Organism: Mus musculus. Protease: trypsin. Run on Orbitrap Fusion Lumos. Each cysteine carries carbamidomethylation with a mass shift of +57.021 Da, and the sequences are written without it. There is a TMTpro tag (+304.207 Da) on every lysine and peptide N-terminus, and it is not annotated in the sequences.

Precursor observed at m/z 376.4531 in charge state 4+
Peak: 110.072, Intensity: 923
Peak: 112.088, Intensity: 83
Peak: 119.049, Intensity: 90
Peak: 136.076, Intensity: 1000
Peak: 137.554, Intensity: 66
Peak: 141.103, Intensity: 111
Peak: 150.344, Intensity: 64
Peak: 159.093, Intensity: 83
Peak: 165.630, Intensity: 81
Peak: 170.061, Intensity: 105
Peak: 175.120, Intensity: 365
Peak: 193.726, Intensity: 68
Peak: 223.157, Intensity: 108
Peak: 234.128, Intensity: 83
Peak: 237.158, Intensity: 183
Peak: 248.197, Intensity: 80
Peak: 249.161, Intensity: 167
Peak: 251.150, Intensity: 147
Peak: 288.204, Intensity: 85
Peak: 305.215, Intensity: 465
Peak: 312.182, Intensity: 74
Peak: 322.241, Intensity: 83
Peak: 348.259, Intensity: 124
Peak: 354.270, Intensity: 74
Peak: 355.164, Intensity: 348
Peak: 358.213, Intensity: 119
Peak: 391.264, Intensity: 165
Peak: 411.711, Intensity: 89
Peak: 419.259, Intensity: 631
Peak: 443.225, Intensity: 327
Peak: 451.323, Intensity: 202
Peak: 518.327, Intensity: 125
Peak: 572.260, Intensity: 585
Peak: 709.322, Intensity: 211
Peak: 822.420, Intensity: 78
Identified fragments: 110.072 H immonium; 112.088 R-NH3 immonium; 136.076 Y immonium; 175.120 y1+; 223.157 int LH-CO; 251.150 int LH; 305.215 cleaved tag; 312.182 y2+; 355.164 y5++; 391.264 a1+; 411.711 y6++; 419.259 b1+; 443.225 y3+; 518.327 b2+; 572.260 y4+; 709.322 y5+; 822.420 y6+
Matches:
  NVYLHEMHR: very strong
PTMs: only the fixed ones | Elemental formula: C60[13C]7H104N18[15N]2O17S | Calculated monoisotopic mass: 1501.7785 Da | Error: +3.2 ppm | Matched intensity: 75% | Bond coverage: 8 of 8 | Protein match: Microtubule-associated protein 9 (Map9, Q3TRR0) | Residues: 436-444 | Precursor neutral mass: 1501.783 Da | Residues whose order the peaks leave open: none